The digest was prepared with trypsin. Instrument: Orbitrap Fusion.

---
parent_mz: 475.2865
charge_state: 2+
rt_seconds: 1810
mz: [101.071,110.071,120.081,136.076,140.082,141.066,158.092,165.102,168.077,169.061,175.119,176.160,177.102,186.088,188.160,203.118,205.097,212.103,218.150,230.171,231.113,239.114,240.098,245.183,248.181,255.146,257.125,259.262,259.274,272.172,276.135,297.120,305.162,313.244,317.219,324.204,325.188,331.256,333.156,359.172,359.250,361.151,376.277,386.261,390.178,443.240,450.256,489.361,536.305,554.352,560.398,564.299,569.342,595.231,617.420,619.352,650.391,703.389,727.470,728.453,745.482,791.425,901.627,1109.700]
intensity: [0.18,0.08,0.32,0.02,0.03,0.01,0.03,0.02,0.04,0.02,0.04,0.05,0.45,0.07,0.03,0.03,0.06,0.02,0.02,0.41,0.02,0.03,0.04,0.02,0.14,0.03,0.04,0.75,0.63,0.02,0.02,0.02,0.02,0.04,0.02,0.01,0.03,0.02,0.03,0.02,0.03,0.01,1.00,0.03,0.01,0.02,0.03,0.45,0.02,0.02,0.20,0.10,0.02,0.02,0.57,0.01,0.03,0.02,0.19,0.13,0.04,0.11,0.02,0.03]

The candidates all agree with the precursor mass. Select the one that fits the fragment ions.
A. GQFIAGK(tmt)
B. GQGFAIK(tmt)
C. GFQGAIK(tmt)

The answer is GFQGAIK(tmt), option C.

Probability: 98%
Peak assignments: 101.071 immonium Q, 120.081 immonium F, 158.092 QG-CO internal, 177.102 a2, 186.088 QG internal, 205.097 b2, 230.171 tag ion, 257.125 QGA internal, 276.135 FQ internal, 305.162 a3, 333.156 b3, 359.250 y1-NH3, 376.277 y1, 390.178 b4, 489.361 y2, 560.398 y3, 617.420 y4, 728.453 y5-NH3, 745.482 y5